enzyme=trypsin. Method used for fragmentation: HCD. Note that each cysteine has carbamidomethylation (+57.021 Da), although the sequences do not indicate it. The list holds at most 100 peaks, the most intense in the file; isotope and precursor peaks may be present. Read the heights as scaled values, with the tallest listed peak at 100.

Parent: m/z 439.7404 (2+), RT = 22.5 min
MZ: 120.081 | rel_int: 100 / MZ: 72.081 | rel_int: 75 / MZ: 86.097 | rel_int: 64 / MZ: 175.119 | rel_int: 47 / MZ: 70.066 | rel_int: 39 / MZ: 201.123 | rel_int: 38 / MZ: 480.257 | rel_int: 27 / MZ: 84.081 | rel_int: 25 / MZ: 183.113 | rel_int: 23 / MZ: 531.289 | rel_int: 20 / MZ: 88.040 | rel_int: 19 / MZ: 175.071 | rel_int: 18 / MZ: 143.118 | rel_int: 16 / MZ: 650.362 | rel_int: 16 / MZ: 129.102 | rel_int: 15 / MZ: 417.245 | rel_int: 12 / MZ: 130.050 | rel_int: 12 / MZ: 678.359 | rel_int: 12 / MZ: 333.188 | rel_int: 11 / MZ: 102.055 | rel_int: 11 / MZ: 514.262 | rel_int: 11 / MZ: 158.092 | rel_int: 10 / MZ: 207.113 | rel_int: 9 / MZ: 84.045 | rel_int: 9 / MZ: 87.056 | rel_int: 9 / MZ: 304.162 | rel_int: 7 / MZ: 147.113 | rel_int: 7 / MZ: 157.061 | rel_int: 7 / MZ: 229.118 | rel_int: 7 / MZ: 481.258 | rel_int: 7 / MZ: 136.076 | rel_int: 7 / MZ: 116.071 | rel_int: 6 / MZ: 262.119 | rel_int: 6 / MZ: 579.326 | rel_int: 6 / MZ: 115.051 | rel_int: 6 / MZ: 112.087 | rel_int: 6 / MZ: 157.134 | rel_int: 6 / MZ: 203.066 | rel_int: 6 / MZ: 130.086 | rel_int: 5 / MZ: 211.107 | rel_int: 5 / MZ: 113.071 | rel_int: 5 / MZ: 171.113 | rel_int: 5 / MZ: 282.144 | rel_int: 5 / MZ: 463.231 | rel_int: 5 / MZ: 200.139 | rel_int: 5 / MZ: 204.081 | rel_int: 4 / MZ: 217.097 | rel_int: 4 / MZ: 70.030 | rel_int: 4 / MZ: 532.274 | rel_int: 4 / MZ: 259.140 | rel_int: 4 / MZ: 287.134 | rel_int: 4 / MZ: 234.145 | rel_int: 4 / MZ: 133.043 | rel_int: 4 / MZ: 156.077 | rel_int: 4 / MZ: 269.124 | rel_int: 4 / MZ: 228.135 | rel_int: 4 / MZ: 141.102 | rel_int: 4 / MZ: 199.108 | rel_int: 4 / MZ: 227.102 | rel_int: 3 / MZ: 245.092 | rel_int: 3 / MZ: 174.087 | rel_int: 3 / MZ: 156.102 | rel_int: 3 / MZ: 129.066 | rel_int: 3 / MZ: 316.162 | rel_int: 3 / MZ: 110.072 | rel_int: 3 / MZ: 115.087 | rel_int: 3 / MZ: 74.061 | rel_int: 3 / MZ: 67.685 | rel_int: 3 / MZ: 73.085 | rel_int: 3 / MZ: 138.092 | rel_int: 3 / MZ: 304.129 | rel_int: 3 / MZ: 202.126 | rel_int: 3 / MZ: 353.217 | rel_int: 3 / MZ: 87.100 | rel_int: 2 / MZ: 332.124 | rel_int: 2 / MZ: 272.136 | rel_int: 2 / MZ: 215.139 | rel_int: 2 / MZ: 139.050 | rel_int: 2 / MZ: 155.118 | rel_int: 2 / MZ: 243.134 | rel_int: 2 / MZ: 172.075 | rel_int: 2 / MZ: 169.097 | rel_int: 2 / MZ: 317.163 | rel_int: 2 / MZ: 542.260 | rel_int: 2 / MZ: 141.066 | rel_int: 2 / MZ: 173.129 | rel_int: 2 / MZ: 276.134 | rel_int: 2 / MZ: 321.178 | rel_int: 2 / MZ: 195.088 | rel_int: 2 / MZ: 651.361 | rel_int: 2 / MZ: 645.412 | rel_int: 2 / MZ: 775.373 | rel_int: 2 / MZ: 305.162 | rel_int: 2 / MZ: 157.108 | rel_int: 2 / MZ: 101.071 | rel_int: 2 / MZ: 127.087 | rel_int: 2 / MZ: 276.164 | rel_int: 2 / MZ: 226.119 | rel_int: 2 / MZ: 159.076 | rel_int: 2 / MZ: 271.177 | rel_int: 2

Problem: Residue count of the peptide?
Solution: A total of 8 residues.

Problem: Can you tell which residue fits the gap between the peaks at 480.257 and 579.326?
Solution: The interval measures 99.069 and matches valine (V), residue mass 99.068.

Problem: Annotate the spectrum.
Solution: 175.119 y1, 276.164 y2, 333.188 y3, 480.257 y4, 579.326 y5, 650.362 y6, 229.118 b2, 157.108 y1-H2O, 158.092 y1-NH3, 259.140 y2-NH3, 316.162 y3-NH3, 463.231 y4-NH3, 211.107 b2-H2O, 282.144 b3-H2O, 102.055 a1, 201.123 a2, 141.066 int GT-H2O, 143.118 int VA-CO, 159.076 int GT, 171.113 int VA, 72.081 immonium V, 74.061 immonium T, 84.045 immonium E-H2O, 112.087 immonium R-NH3, 120.081 immonium F, 73.085 immonium V+i, 202.126 a2+i, 481.258 y4+i, 651.361 y6+i

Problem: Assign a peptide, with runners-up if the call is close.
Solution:
  EVAVFGTR, 99%

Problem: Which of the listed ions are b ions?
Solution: b2.

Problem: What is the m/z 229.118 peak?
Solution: The peak at m/z 229.118 is the ion b2, which here means the first 2 residues (EV), charge 1+.

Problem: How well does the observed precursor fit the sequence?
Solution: The error is +0.5 ppm relative to the theoretical m/z of 439.7402.

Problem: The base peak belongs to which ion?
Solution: Ion immonium F is the peak at m/z 120.081: the immonium ion of phenylalanine.